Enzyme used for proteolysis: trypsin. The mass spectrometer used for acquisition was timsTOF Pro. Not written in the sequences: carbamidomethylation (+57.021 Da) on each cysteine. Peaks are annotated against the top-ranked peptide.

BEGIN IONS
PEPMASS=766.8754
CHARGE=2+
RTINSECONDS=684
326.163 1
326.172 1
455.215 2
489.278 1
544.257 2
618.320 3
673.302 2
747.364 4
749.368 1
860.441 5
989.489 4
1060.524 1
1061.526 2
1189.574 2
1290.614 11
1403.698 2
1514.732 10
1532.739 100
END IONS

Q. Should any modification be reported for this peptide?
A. The answer is no.

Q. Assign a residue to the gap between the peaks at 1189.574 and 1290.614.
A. The spacing comes out at 101.040. That corresponds to threonine (T), residue mass 101.048.

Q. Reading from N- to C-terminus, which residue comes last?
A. K, that is, lysine.

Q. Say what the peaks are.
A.
489.28 y4
618.32 y5 +E
747.36 y6 +E
860.44 y7 +L
989.49 y8 +E
1060.52 y9 +A
1189.57 y10 +E
1290.61 y11 +T
1403.70 y12 +I
544.26 b5
673.30 b6 +E
326.17 b3-H2O
455.22 b4-H2O
1532.74 prec

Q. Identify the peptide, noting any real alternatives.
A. EITEAELEEARDK
Probability: 99%

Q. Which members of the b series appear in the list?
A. b5 and b6.

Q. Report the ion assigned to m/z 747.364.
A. The peak at m/z 747.364 is assigned to y6, which represents the last 6 residues (EEARDK), charge 1+.

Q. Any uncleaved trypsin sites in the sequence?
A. The peptide has 1, after R11.